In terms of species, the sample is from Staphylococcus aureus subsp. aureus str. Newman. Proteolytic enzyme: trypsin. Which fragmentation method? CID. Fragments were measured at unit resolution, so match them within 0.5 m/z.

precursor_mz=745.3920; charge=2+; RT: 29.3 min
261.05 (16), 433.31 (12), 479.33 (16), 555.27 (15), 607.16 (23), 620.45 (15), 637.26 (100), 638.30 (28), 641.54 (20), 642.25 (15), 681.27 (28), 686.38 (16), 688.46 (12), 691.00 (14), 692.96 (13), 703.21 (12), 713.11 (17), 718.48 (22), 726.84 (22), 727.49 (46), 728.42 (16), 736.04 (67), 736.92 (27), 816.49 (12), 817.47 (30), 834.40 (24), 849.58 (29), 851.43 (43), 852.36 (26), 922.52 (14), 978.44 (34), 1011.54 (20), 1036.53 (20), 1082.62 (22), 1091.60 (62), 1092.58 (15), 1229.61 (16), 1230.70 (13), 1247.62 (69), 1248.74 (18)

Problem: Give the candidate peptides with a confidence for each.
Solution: [+57.0215]-GKGVLENQGAAFNK
Est. probability: 0.85

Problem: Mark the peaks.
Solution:
261.05  y2
479.33  y4
607.16  y6
641.54  b6
688.46  y13++
718.48  y7-NH3
736.04  precursor-H2O++
849.58  y8
922.52  b9-H2O
978.44  y9
1011.54  b10
1082.62  b11
1091.60  y10
1092.58  y10 isotope
1229.61  b12
1230.70  b12 isotope
1247.62  y12
1248.74  y12 isotope

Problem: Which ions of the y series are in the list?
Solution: y2, y4, y6, y8, y9, y10, y12 and y13.

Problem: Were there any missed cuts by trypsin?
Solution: The number of missed sites is 1: after K2.

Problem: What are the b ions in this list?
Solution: b6, b10, b11 and b12.